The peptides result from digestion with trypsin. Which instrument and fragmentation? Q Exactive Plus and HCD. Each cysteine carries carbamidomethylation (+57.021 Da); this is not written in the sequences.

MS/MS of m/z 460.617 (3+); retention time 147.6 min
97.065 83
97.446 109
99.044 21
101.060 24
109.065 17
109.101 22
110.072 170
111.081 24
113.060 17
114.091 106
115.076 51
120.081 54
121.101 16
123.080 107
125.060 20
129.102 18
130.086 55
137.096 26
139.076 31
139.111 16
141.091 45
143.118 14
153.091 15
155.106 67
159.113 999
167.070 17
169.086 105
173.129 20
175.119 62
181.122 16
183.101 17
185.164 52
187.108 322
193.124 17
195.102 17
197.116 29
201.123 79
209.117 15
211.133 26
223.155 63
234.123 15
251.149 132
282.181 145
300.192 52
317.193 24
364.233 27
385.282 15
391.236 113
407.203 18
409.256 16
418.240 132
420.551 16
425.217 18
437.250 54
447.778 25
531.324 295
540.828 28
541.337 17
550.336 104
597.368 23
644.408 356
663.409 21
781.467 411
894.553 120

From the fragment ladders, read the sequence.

The precursor appears at m/z 460.617 with charge 3+; its neutral mass is 1378.829 Da.

From a start of water plus a proton (19.018), the y ions read from the C-terminal end:
y1 175.119: +156.101 = R
y3 317.193: +142.074 = a mass that would fit A + A
y4 418.240: +101.047 = T
y5 531.324: +113.084 = L/I
y6 644.408: +113.084 = L/I
y7 781.467: +137.059 = H
y8 894.553: +113.086 = L/I
Subtracting the last y ion from MH+: 485.28 = a gap of unknown composition

b series from the N-terminal end, starting value H+ (1.007):
b2 187.108: +186.101 = a gap that could be S + V
b3 300.192: +113.084 = L/I

Between the cleavages of b 300.192 and y 894.553, by the precursor mass: 186.10 = a gap that could be W, or S + V

Reading, N- to C-terminus: <186.101>L<186.10>LHLLT<142.074>R (unresolved stretches are given as masses). Any L could be I.

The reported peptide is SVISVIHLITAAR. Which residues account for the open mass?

- SV: calculated 186.100, observed 186.101
- SV: calculated 186.100, observed 186.10
- AA: calculated 142.074, observed 142.074
Calculated mass 1378.830 Da; observed 1378.829 Da.

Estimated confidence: 99%
Annotated peaks: 110.07: immonium H | 159.11: a2 | 173.13: internal IS-CO | 175.12: y1 | 187.11: b2 | 201.12: internal IS | 223.16: internal IH-CO | 251.15: internal IH | 282.18: b3-H2O | 300.19: b3 | 317.19: y3 | 364.23: internal IHL | 391.24: y7^2+ | 418.24: y4 | 437.25: internal SVIH | 447.78: y8^2+ | 531.32: y5 | 540.83: y10^2+ | 597.37: y11^2+ | 644.41: y6 | 781.47: y7 | 894.55: y8